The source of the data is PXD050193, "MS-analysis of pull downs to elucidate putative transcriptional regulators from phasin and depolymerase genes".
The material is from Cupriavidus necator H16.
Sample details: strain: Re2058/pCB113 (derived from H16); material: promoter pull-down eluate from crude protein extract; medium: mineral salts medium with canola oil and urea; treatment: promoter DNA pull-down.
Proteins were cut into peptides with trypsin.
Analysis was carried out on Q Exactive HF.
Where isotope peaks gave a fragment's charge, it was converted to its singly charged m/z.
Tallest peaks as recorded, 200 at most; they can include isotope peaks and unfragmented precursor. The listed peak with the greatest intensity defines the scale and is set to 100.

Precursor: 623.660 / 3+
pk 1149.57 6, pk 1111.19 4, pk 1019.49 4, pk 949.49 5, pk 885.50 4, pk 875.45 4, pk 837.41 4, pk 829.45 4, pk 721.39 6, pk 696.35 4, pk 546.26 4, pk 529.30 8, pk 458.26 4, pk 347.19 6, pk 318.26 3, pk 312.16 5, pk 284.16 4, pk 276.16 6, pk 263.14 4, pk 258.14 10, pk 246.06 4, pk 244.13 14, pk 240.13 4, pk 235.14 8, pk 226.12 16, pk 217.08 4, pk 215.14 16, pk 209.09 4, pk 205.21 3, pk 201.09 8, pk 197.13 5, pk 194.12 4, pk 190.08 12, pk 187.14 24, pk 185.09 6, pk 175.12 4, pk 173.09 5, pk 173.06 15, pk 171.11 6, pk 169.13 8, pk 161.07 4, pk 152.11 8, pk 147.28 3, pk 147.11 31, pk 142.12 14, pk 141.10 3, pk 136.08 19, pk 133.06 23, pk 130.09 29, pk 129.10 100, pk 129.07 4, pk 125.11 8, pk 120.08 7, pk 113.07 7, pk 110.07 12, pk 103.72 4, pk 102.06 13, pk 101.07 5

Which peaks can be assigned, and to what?
147.11 [y1] | 276.16 [y2] | 347.19 [y3] | 721.39 [y6] | 949.49 [y8] | 1149.57 [y10] | 215.14 [b2] | 458.26 [b4] | 129.10 [y1-H2O] | 130.09 [y1-NH3] | 258.14 [y2-H2O] | 529.30 [y5-CH4SO] | 885.50 [y8-CH4SO] | 197.13 [b2-H2O] | 312.16 [b3-H2O] | 187.14 [a2] | 102.06 [imm. E] | 136.08 [imm. Y]

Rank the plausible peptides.
* LTDKYVAEIDKM(+15.99)VAEK, probability 0.99

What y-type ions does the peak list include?
y1, y2, y3, y6, y8 and y10.

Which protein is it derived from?
Ribosome-recycling factor (frr, Q0KA19), residues 164 to 179.

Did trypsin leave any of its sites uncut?
Missed cleavage count: 2; located after K4 and K11.

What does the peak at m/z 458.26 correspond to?
You are looking at b4 at m/z 458.26, which corresponds to the first 4 residues (LTDK), charge 1+.